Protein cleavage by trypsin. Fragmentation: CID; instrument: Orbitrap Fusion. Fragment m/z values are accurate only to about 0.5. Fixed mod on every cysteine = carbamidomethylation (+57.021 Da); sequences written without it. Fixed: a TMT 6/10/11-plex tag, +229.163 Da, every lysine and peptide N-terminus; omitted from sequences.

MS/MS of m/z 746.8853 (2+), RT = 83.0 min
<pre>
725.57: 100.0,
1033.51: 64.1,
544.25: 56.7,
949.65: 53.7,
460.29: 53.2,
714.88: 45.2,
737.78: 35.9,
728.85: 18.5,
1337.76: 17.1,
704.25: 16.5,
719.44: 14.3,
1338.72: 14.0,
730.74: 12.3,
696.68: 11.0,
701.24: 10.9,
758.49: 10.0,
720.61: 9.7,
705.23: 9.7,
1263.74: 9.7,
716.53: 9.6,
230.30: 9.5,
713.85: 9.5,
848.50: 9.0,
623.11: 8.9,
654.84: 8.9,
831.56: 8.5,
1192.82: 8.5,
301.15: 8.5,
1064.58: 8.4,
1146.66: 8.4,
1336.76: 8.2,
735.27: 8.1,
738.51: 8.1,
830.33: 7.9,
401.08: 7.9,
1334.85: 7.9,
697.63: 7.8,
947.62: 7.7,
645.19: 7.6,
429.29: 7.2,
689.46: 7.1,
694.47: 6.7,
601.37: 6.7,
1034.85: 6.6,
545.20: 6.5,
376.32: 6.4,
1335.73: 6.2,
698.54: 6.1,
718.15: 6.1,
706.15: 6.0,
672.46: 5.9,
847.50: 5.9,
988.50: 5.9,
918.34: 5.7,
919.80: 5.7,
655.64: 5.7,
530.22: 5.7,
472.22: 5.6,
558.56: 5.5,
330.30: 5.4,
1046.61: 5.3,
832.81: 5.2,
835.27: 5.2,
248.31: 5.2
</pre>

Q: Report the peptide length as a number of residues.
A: The peptide is 11 residues long.

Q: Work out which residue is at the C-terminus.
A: Arginine, symbol R.

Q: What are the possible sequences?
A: AQDTLCDLTAR
Chance of being right: 99%

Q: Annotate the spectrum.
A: b7+ = 1033.51, b3+ = 544.25, y8+ = 949.65, y4+ = 460.29, precursor-H2O++ = 737.78, b5+ = 758.49, y7+ = 848.50, b1+ = 301.15, y9+ = 1064.58, b8+ = 1146.66, y6+ = 735.27, b2+ = 429.29, b3+ isotope = 545.20, y3-NH3+ = 330.30, y9-H2O+ = 1046.61